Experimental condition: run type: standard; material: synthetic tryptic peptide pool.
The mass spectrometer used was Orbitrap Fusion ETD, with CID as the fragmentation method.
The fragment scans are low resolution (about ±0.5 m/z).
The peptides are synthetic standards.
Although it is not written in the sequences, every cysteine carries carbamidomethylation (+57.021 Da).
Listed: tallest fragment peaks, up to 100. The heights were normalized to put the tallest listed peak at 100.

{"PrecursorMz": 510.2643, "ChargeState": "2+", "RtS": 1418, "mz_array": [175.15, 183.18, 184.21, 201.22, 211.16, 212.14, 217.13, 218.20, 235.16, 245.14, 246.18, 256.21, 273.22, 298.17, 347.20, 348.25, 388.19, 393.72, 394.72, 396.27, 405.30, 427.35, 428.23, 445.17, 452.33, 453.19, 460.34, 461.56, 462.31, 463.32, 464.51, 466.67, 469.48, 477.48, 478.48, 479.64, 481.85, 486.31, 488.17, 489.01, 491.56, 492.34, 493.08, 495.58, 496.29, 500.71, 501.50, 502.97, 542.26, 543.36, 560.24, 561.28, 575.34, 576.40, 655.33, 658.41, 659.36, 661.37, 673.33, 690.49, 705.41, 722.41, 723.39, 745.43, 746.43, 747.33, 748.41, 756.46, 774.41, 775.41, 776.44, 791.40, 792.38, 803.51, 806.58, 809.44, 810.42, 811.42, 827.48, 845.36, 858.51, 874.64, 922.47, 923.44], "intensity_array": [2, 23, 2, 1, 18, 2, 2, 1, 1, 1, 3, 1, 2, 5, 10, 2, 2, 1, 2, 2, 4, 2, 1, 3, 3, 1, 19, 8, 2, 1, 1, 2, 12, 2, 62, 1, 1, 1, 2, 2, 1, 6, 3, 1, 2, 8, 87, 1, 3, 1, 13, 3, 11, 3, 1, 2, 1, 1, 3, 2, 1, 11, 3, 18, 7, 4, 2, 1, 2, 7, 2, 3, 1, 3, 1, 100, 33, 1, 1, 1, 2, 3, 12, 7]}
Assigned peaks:
* 809.44 = y7
* 501.50 = p-H2O++
* 810.42 = y7 iso1
* 183.18 = a2
* 460.34 = y4
* 211.16 = b2
* 560.24 = b5
* 922.47 = y8
* 575.34 = y5
* 722.41 = y6
* 347.20 = y3
* 923.44 = y8 iso1
* 298.17 = b3
* 405.30 = y7++
* 445.17 = b4
* 542.26 = b5-H2O
* 791.40 = y7-H2O
* 576.40 = y5 iso1
* 673.33 = b6
* 246.18 = y2
* 723.39 = y6 iso1
* 561.28 = b5 iso1
* 543.36 = b5-H2O iso1
Top candidate: PLSM[Oxidation]DLTAR, probability 99%
Chemical formula: C42H74N12O15S | Share of listed intensity explained: 64% | Bonds covered: 7 of 8 | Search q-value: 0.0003 | Residues whose order the peaks leave open: A8-R9